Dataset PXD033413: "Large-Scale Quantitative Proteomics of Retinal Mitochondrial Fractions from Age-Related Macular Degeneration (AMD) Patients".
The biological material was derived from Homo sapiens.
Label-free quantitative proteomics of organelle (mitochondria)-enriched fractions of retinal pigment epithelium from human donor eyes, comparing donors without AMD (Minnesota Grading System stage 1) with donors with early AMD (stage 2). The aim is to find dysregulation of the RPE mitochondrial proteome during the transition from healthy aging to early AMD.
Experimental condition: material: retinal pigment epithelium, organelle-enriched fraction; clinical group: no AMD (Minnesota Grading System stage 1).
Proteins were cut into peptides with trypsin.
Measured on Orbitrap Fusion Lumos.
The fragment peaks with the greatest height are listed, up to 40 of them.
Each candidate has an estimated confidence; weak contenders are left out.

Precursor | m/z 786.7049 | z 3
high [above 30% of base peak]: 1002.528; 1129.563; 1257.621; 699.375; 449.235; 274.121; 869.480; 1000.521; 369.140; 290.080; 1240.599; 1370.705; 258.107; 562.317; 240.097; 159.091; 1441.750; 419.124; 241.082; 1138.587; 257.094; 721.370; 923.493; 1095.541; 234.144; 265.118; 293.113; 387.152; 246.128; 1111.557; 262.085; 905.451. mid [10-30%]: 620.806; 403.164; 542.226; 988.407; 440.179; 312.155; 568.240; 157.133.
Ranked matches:
* IC[+57.0215]EEQEQALQEMGLHLSQSK: 99%
Mods: carbamidomethylation on C2
Formula: C97H160N28O36S2
Theoretical neutral mass: 2357.0991 Da
Precursor error: -2.7 ppm
Intensity explained: 71%
Bonds covered: 12 of 19
Protein's organism: Homo sapiens
Neutral mass: 2357.093 Da
Interpreted peaks: y2 = 234.144, y4 = 449.235, y5 = 562.317, y6 = 699.375, y8 = 869.480, y9 = 1000.521, y10 = 1129.563, y11 = 1257.621, y12 = 1370.705, y13 = 1441.750, y13^2 = 721.370, b2 = 274.121, b3 = 403.164, b8 = 988.407, y10-H2O = 1111.557, y11-NH3 = 1240.599, y11-NH3^2 = 620.806, a2 = 246.128, internal-EQ-H2O = 240.097, internal-EQ = 258.107, internal-C[+57.0215]E-CO = 262.085, internal-C[+57.0215]E = 290.080, internal-EEQ-H2O = 369.140, internal-EEQ = 387.152, internal-C[+57.0215]EE = 419.124